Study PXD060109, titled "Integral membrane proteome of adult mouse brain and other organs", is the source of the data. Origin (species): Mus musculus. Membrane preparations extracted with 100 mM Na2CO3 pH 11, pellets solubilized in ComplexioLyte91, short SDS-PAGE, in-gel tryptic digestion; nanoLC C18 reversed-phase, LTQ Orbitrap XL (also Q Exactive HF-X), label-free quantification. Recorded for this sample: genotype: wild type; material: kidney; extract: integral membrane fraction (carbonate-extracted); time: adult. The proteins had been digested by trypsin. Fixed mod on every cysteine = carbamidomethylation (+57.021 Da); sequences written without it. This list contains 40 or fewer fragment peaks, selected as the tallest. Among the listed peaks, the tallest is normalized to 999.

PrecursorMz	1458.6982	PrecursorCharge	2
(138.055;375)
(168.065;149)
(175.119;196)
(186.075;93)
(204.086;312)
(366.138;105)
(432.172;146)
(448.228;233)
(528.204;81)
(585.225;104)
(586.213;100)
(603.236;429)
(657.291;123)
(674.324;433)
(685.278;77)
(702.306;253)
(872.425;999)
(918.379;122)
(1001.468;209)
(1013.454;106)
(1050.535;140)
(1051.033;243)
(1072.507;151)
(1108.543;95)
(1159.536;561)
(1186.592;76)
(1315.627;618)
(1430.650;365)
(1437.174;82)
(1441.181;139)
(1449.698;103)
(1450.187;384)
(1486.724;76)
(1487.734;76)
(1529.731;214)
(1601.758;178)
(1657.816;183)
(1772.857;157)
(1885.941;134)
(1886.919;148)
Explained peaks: 175.119: y1; 448.228: y3; 674.324: y5; 872.425: y7; 1001.468: y8; 1072.507: y9; 1159.536: y10; 1315.627: y12; 1430.650: y13; 1529.731: y14; 1657.816: y15; 1772.857: y16; 1885.941: y17; 1050.535: y19^2+; 432.172: b4; 603.236: b6; 702.306: b7; 918.379: b9; 1486.724: b14; 1601.758: b15; 657.291: y5-NH3; 528.204: b5-H2O; 585.225: b6-H2O; 586.213: b6-NH3; 685.278: b7-NH3; 1013.454: b10-H2O; 1449.698: precursor-H2O^2+; 1450.187: precursor-NH3^2+; 1051.033: y19^2+ iso1; 1487.734: b14 iso1
First choice: [Formyl]-TSNTNGVDTILDKVDGVSAEPTPESWR
Match confidence: 0.85
Modified residues: formylation on the N-terminus
Formula: C123H194N34O48
Monoisotopic mass: 2915.3785 Da
Intensity explained: 82%
Cleavages seen: 18 of 26
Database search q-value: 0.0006
Taxon: Mus musculus
Observed mass: 2915.382 Da